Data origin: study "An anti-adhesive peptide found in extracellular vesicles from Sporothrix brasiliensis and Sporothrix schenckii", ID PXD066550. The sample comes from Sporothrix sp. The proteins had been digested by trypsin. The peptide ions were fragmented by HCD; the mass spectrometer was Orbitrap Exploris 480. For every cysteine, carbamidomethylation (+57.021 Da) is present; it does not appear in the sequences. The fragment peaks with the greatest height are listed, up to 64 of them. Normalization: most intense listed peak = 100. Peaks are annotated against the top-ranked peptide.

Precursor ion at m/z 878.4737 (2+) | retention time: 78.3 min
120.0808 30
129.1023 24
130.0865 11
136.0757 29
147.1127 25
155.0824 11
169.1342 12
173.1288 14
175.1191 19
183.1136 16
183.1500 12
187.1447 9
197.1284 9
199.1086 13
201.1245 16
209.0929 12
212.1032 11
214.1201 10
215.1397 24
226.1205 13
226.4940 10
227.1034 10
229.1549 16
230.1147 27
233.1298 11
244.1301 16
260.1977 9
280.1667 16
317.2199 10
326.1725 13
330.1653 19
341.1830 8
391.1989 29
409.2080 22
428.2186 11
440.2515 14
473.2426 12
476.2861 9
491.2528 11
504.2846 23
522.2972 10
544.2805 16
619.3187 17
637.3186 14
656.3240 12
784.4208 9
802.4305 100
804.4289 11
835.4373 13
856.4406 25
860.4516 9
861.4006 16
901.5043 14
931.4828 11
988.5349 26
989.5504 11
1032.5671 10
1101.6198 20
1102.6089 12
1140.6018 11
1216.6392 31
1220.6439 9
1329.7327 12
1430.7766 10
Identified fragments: no assignments
Candidate peptides: unknown